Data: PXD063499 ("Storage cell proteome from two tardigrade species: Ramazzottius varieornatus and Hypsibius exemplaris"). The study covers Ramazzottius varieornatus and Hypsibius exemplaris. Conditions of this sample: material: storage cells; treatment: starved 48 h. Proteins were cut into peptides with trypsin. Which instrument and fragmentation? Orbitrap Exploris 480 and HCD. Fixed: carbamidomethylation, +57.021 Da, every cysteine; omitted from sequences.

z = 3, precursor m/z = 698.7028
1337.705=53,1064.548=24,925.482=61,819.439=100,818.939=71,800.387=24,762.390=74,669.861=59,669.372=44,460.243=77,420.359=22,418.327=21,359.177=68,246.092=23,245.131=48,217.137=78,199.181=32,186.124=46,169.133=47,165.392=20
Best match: IMNVIGEPIDERGPIPTDK
Assignment confidence: good
Modified residues: none
Calculated monoisotopic mass: 2093.0827 Da
Precursor mass error: +1.9 ppm
Share of listed intensity explained: 68%
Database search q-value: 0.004
Protein match: ATP synthase subunit beta (RvY_01493-1, A0A1D1UKE3)
Position in protein: 163-181
Order taken from the database: I1-M2, G6-E7, P8-I15, P16-K19
Peaks accounted for:
mz,ion
819.439,y15++ isotope
217.137,a2+
460.243,y4+
762.390,y14++
818.939,y15++
359.177,b3+
925.482,y17++
1337.705,y12+
245.131,b2+
1064.548,b10-H2O+
246.092,internal MN